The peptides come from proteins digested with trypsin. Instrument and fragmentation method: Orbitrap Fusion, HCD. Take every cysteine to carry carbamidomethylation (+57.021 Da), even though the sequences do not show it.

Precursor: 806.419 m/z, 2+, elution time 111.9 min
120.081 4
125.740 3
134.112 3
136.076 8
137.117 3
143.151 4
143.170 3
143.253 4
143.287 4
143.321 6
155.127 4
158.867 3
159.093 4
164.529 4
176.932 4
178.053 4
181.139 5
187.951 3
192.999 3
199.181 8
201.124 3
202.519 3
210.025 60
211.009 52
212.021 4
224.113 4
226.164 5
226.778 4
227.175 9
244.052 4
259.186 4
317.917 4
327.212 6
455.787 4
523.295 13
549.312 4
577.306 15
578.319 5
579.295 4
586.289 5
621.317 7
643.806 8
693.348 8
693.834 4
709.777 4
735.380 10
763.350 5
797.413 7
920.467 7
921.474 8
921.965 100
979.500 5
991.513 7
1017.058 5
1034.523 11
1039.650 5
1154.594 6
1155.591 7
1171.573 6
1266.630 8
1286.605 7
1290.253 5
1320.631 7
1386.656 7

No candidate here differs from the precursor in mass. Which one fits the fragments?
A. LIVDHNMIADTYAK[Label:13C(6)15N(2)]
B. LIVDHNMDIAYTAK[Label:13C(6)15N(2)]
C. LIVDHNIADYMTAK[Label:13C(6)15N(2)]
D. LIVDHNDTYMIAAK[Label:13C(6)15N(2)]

C, which is LIVDHNIADYMTAK[Label:13C(6)15N(2)]. Matched b and y ions per candidate: 13 for A, 14 for B, 17 for C and 13 for D.

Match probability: 99%
Fragment assignments: 136.076 = imm. Y, 137.117 = y1-H2O+, 155.127 = y1+, 199.181 = a2+, 226.164 = y2+, 227.175 = b2+, 327.212 = y3+, 578.319 = b5+, 586.289 = y10++, 621.317 = y5+, 643.806 = y11++, 693.348 = y12++, 693.834 = b12++, 797.413 = p-H2O++, 920.467 = y8+, 991.513 = b9+, 1034.523 = y9+, 1154.594 = b10+, 1155.591 = b10+ isotope, 1171.573 = y10+, 1286.605 = y11+, 1386.656 = b12+